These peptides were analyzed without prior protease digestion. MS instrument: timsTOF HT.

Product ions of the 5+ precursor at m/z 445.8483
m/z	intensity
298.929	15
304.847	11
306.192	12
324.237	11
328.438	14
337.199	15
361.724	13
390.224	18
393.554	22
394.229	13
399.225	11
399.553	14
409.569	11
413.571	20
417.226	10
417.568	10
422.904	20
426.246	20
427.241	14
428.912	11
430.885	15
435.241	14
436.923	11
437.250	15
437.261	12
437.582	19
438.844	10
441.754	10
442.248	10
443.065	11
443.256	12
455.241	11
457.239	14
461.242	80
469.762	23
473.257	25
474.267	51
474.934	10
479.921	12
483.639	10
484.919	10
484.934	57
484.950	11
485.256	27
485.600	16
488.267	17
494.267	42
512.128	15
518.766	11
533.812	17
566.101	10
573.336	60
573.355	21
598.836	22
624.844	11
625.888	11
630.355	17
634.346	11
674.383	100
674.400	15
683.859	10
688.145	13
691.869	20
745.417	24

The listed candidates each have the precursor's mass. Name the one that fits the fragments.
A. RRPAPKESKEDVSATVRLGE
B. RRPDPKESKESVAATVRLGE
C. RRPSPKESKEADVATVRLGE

C. The counts of b and y ions that match are 6 for A, 6 for B and 12 for C.

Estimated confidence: 99%
Fragment annotation: 474.267 = y4 | 573.336 = y5 | 674.383 = y6 | 745.417 = y7 | 361.724 = b6^2 | 426.246 = b7^2 | 469.762 = b8^2 | 533.812 = b9^2 | 399.225 = b10^3 | 422.904 = b11^3 | 461.242 = b12^3 | 494.267 = b13^3 | 457.239 = y4-NH3 | 624.844 = b11-H2O^2 | 442.248 = precursor-H2O^5